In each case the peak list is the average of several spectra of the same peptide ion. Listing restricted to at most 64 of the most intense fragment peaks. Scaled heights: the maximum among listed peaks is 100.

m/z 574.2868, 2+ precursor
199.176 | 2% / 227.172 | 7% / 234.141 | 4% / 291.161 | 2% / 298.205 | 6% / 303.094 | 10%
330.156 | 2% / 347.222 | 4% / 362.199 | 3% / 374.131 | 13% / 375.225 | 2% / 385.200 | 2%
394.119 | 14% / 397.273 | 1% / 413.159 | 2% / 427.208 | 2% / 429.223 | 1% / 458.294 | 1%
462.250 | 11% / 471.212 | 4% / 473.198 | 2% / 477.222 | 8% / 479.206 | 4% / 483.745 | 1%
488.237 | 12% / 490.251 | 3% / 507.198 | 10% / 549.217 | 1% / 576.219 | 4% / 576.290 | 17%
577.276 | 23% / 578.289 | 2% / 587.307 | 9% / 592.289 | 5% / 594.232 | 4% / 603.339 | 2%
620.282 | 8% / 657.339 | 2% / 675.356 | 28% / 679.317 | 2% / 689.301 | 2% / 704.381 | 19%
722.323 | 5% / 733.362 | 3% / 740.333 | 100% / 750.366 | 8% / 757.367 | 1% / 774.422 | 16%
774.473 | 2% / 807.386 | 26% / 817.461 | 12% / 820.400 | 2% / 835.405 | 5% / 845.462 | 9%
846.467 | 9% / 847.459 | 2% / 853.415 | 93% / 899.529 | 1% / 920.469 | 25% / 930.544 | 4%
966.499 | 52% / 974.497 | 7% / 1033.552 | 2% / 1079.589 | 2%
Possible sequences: {"[Acetyl]-MEAVVVDAGSK": "very strong"}
Modifications: acetylation on the N-terminus
Theoretical neutral mass: 1146.5591 Da
Bonds covered: 9 of 10
Explained peaks: y2 at 234.14, y3 at 291.16, b2 at 303.09, y4 at 362.20, b3 at 374.13, b4 at 473.20, y5 at 477.22, y6 at 576.29, y7-H2O at 657.34, y7 at 675.36, y8 at 774.42, y9 at 845.46, y9 M+1 at 846.47, y9 M+2 at 847.46, y10 at 974.50

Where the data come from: Origin (species): Zea mays. Which fragmentation method? CID.